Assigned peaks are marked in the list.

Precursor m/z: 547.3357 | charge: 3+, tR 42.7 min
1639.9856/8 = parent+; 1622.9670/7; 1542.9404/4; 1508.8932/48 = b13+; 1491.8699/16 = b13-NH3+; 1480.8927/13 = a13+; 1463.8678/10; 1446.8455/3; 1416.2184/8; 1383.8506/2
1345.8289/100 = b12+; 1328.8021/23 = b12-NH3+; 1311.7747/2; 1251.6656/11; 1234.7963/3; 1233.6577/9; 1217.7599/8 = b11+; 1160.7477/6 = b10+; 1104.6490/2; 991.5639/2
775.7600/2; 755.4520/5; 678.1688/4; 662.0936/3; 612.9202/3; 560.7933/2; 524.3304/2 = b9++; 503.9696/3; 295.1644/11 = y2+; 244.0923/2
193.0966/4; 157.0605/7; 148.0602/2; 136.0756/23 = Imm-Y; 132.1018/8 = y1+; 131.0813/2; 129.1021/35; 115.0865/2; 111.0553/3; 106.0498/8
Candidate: KLIAHKKLDIGQYL 90%
Calculated monoisotopic mass: 1638.9821 Da
Bonds covered: 5 of 13
Protein match: FAT atypical cadherin 1 (FAT1, A0A3Q1M5W5)
Taxon: Bos taurus
Observed mass: 1638.985 Da
Stretches of unproven order: K1-D9

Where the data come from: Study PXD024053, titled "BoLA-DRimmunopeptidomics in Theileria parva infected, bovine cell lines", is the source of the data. The sample originates from Bos taurus. Cell lysis, BoLA-I depletion then BoLA-DR immunoaffinity capture (ILA-21), acid elution, RP-HPLC fractionation with odd/even pooling; nanoLC-MS/MS on PepMap C18, HCD top20 on Orbitrap Fusion Lumos or Q Exactive HF-X. Was there a digestion step? No, the peptides were measured without protease treatment.